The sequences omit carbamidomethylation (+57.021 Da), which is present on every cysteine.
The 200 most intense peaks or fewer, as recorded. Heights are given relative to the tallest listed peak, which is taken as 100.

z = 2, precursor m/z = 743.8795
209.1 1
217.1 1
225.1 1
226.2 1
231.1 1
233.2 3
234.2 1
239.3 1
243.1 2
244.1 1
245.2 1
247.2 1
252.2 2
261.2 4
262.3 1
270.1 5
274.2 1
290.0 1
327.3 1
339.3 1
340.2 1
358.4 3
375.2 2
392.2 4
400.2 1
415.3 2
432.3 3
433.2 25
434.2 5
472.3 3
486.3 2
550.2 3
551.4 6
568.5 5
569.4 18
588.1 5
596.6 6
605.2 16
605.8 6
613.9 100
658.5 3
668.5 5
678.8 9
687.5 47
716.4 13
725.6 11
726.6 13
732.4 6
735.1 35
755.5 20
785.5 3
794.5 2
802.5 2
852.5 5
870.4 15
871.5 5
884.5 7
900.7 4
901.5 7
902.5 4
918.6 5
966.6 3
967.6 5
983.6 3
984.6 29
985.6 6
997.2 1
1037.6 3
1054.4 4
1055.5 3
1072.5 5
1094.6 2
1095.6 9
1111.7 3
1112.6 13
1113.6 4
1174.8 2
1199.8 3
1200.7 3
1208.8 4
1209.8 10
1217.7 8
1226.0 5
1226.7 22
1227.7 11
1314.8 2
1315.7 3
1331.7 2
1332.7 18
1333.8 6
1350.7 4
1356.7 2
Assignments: 270.1: y2 +DK[+8.0142] | 433.2: y3 +Y | 569.4: y4 +K[+8.0142] | 668.5: y5 +V | 755.5: y6 +S | 870.4: y7 +D | 984.6: y8 +N | 1112.6: y9 +Q | 1226.7: y10 +N | 613.9: y10++ | 687.5: y11++ +F | 261.2: b2 +LF | 375.2: b3 +N | 732.4: b6 +QND | 1054.4: b9 +SVK[+8.0142] | 1217.7: b10 +Y | 1332.7: b11 +D | 415.3: y3-H2O | 551.4: y4-H2O | 852.5: y7-H2O | 966.6: y8-H2O | 967.6: y8-NH3 | 1094.6: y9-H2O | 1095.6: y9-NH3 | 1356.7: y11-NH3 | 486.3: b4-NH3 | 901.5: b8-NH3 | 1037.6: b9-NH3 | 1199.8: b10-H2O | 1315.7: b11-NH3 | 233.2: a2 | 735.1: parent-H2O++ | 434.2: y3 M+1 | 871.5: y7 M+1 | 902.5: b8-NH3 M+1 | 985.6: y8 M+1 | 1055.5: b9 M+1 | 1113.6: y9 M+1 | 1227.7: y10 M+1 | 1333.8: b11 M+1
Assignment: LFNQNDSVK[+8.0142]YDK[+8.0142]
Confidence: secure, 99%
Lower-ranked matches: n/a
Calculated mass: 1485.7435 Da; Mass error: +0.7 ppm; Share of listed intensity explained: 72%; Bond coverage: 11 of 11; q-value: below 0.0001; Source protein: 5-methyltetrahydropteroyltriglutamate--homocysteine methyltransferase (metE, A6QE38); Organism: Staphylococcus aureus; Measured neutral mass: 1485.744 Da

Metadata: Organism: Staphylococcus aureus subsp. aureus str. Newman. Sample conditions: strain: Newman; material: cells; medium: chemically defined medium without methionine; treatment: methionine addition after methionine deprivation; dose: 10 mM methionine. Protease for the digest: trypsin. Expect fragment mass errors of up to 0.5 m/z.